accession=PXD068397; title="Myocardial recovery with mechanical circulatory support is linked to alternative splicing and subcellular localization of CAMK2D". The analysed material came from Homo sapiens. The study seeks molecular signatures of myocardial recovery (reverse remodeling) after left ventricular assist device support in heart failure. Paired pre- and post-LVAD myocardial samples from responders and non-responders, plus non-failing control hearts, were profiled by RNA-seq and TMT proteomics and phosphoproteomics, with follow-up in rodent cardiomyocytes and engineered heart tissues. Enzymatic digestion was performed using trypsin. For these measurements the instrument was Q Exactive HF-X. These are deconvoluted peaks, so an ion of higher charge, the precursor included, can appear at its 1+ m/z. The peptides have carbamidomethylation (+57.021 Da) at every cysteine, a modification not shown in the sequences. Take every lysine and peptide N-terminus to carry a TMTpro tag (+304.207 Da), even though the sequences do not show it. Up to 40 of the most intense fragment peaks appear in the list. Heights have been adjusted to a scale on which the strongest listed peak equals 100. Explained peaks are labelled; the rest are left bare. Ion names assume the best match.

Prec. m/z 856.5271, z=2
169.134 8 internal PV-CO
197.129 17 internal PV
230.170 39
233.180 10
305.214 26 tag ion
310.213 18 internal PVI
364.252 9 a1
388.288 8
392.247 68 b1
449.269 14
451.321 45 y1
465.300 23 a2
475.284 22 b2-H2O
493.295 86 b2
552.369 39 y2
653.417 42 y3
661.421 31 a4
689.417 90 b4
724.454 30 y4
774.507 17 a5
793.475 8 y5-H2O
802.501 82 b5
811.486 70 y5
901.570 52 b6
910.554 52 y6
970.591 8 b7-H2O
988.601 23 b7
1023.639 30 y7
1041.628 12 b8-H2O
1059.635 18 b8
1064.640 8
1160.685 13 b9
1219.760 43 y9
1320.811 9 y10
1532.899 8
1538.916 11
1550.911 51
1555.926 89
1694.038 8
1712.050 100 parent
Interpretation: STPVIVSATTK (confidence 0.99)
Mass error: +1.1 ppm
Backbone bonds with an ion: 9 of 10
From protein: A-kinase anchor protein 12 (AKAP12, Q02952)
Neutral mass: 1711.040 Da
Residues whose order the peaks leave open: P3-V4